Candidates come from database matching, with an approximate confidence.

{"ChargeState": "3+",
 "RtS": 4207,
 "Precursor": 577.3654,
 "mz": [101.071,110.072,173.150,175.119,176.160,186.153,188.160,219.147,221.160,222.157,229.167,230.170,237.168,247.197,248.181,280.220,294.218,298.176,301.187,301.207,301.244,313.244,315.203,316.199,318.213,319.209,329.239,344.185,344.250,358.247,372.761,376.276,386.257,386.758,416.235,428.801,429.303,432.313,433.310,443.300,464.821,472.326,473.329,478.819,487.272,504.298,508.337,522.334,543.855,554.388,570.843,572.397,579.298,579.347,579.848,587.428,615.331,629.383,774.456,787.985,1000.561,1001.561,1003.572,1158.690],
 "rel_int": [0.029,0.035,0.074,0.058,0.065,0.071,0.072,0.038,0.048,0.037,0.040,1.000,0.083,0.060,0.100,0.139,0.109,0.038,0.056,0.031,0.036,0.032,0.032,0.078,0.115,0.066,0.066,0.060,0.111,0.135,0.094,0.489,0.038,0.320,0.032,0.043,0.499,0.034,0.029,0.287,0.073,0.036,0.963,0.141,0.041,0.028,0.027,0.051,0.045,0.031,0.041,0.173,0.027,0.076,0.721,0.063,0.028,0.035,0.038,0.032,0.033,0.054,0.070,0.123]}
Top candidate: [TMT6plex]-K[TMT6plex]QGLASDVPK[TMT6plex]
Assignment confidence: almost certain
Close rivals: n/a
Modified residues: a TMT 6/10/11-plex tag on the N-terminus, a TMT 6/10/11-plex tag on K1 and a TMT 6/10/11-plex tag on K10 | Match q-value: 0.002 | Protein: J domain-containing protein (EMIHUDRAFT_252473, R1DM18) | Observed mass: 1729.074 Da | Termini: one end was not made by the enzyme | Order not shown by the fragments: none
Peak annotations: imm. Q 101.07, intact tag 230.17, y2^2 237.17, b1^2 294.22, b2^2 358.25, y1 376.28, b3^2 386.76, b4^2 443.30, y2 473.33, b5^2 478.82, b6^2 522.33, y3-H2O 554.39, b7-H2O^2 570.84, y3 572.40, b7^2 579.85, b1 587.43, b8^2 629.38, y5 774.46, b7 1158.69

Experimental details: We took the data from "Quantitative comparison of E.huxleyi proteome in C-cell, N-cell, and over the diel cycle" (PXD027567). Sample organism: Emiliania huxleyi. Protein digestion was performed with trypsin. Acquired on Q Exactive HF with HCD.